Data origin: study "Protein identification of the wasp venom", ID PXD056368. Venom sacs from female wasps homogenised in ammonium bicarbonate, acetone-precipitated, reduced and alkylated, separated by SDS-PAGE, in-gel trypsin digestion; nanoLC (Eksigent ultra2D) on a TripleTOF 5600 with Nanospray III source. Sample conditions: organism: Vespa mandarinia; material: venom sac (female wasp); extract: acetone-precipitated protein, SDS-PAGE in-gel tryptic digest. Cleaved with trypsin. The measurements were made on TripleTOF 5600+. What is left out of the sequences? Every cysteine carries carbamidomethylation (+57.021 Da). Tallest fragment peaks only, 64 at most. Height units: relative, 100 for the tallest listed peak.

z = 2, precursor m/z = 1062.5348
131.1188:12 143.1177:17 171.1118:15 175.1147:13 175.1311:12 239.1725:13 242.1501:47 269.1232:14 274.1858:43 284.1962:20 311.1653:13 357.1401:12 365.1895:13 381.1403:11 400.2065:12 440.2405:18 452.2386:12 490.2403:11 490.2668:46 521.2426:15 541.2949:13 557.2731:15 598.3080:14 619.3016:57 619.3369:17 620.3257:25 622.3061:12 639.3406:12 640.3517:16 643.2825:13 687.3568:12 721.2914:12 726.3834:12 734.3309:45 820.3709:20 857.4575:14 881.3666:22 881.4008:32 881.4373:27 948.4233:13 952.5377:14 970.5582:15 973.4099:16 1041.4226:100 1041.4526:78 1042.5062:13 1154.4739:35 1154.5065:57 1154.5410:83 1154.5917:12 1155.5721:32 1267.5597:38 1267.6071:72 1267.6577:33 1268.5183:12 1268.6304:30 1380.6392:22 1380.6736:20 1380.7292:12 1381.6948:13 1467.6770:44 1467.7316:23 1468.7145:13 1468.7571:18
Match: GILQGTSSLLLCFDESEVR (0.99)
Monoisotopic mass: 2123.0569 Da | Precursor mass error: -0.9 ppm | Order not fixed by the main ion series: G1-I2, Q4-S7, S16-E17, V18-R19
Peaks accounted for:
| m/z | ion |
|---|---|
| 143.1177 | a2 |
| 171.1118 | b2 |
| 274.1858 | y2 |
| 284.1962 | b3 |
| 490.2668 | y4 |
| 619.3016 | y5 |
| 639.3406 | b7-18 |
| 726.3834 | b8-18 |
| 734.3309 | y6 |
| 857.4575 | b9 |
| 881.4008 | y7 |
| 952.5377 | b10-18 |
| 970.5582 | b10 |
| 1041.4226 | y8 |
| 1154.5065 | y9 |
| 1267.6071 | y10 |
| 1380.6736 | y11 |
| 1467.7316 | y12 |